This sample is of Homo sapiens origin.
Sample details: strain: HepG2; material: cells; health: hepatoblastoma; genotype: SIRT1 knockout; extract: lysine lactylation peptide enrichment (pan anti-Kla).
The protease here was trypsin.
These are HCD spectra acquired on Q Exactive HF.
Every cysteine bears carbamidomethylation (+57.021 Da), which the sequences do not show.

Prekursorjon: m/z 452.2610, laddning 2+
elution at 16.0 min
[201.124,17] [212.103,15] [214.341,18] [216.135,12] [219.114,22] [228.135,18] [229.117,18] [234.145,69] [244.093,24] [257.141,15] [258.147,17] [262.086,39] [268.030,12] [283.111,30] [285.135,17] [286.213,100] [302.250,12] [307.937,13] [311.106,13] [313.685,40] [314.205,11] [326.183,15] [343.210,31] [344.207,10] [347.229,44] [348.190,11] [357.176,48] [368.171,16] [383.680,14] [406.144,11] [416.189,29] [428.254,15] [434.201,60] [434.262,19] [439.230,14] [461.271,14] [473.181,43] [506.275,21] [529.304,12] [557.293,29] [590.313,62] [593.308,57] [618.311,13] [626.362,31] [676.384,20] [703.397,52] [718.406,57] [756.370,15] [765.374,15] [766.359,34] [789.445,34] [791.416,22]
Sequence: K(lac)LNEISK
Match confidence: 0.65
Other contenders: K(lac)LNELSK (confidence 0.05); something else (confidence 0.30)
The I/L forms fit the peaks equally well.
Precursor neutral mass: 902.507 Da
Annotation under the best match: 286.213 a2 | 234.145 y2 | 590.313 y5 | 703.397 y6 | 357.176 internal LNE | 347.229 y3 | 557.293 b4 | 428.254 b3 | 216.135 y2-H2O | 314.205 b2